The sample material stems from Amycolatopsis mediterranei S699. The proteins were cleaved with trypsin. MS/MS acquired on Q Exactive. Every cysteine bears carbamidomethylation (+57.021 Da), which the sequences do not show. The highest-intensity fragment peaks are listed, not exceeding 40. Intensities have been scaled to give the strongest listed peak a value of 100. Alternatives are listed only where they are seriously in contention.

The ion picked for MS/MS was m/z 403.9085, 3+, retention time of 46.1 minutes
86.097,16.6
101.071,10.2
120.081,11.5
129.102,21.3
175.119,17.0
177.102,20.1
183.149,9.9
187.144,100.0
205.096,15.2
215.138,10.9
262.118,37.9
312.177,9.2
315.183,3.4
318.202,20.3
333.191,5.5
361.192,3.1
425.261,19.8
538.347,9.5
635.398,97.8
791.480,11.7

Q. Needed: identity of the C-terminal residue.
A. R (arginine).

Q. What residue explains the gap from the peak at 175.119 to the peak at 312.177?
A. The spacing comes out at 137.058. That corresponds to histidine (H), residue mass 137.059.

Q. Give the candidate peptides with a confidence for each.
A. TLGFGVPLLHR 0.99

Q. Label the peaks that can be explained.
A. 175.119 (y1); 312.177 (y2); 425.261 (y3); 538.347 (y4); 635.398 (y5); 318.202 (y5 2+); 791.480 (y7); 215.138 (b2); 187.144 (a2); 177.102 (internal-GF-CO); 205.096 (internal-GF); 262.118 (internal-GFG); 86.097 (imm(L/I)); 120.081 (imm(F))

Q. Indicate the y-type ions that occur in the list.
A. y1, y2, y3, y4, y5 and y7.

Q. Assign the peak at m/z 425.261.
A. m/z 425.261, ion y3, the last 3 residues (LHR), charge 1+.

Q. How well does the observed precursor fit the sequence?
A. The m/z calculates to 403.9083, so the error is +0.6 ppm.